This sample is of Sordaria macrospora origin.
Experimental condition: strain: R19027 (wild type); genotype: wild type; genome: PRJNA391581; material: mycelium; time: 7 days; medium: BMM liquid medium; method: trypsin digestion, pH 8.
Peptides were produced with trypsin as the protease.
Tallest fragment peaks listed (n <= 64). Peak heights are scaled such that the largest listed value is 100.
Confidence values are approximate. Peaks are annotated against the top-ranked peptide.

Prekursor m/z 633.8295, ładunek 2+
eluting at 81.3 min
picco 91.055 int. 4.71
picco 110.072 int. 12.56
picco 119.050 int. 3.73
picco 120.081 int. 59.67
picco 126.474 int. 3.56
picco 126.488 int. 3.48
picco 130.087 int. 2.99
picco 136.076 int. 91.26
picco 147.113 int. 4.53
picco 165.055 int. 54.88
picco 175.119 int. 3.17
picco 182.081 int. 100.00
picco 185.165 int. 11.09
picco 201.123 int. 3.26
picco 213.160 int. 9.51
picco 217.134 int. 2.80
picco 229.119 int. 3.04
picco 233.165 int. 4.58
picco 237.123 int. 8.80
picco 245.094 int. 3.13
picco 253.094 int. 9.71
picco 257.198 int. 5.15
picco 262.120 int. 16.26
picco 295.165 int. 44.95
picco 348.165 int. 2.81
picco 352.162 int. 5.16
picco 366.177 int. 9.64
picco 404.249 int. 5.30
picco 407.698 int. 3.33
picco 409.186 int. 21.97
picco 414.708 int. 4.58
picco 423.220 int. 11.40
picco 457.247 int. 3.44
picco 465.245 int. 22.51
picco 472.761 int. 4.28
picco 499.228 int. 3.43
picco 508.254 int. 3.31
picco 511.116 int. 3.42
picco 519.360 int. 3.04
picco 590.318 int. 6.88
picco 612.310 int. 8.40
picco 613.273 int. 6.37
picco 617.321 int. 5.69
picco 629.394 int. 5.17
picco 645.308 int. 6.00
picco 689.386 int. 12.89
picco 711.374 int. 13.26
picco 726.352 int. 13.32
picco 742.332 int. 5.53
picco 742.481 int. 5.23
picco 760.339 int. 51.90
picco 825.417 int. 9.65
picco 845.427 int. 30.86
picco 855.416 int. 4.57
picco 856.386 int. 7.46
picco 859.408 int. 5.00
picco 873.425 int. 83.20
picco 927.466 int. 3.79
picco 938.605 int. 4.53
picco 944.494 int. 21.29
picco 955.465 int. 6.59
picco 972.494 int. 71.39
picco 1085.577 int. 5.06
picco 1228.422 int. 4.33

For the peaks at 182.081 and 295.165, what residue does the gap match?
The gap is 113.084, which matches leucine or isoleucine (L/I), residue mass 113.084.

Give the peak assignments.
182.081 -> y1, 295.165 -> y2, 262.120 -> b2, 409.186 -> b3, 508.254 -> b4, 645.308 -> b5, 760.339 -> b6, 873.425 -> b7, 972.494 -> b8, 1085.577 -> b9, 245.094 -> b2-NH3, 742.332 -> b6-H2O, 855.416 -> b7-H2O, 955.465 -> b8-NH3, 617.321 -> a5, 845.427 -> a7, 944.494 -> a8, 185.165 -> internal LV-CO, 201.123 -> internal DL-CO, 213.160 -> internal LV, 229.119 -> internal DL, 253.094 -> internal HD, 352.162 -> internal VHD, 366.177 -> internal HDL, 465.245 -> internal VHDL, 499.228 -> internal FVHD, 110.072 -> imm H, 120.081 -> imm F, 136.076 -> imm Y

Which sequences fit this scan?
FNFVHDLVLY
Posterior probability: 99%